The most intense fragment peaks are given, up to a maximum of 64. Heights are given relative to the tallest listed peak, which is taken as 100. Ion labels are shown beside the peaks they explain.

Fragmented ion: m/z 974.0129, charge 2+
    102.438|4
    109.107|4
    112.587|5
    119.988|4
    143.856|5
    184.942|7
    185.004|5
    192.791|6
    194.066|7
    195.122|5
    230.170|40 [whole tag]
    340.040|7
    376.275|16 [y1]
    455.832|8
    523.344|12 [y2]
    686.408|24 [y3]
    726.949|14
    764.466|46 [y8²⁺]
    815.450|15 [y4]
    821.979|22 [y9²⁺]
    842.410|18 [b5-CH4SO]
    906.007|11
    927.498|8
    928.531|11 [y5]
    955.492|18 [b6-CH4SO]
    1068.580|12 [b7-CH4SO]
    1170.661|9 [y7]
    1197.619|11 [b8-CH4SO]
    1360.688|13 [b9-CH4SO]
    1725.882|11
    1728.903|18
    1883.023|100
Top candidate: (+42.01)-M(+15.99)DDK(+229.16)ELIEYFK(+229.16)
Probability correct: 99%
Mods: acetylation on the N-terminus, oxidation on M1, a TMT 6/10/11-plex tag on K4 and a TMT 6/10/11-plex tag on K11 | Precursor error: -0.0 ppm | Bonds covered: 8 of 10 | Organism: Canis lupus | Order not shown by the fragments: M1-D2, E5-L6

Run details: Derived from Canis lupus familiaris. Experimental condition: strain: MDCK-II. Digest: trypsin. Tandem mass spectra were obtained on Orbitrap Fusion Lumos.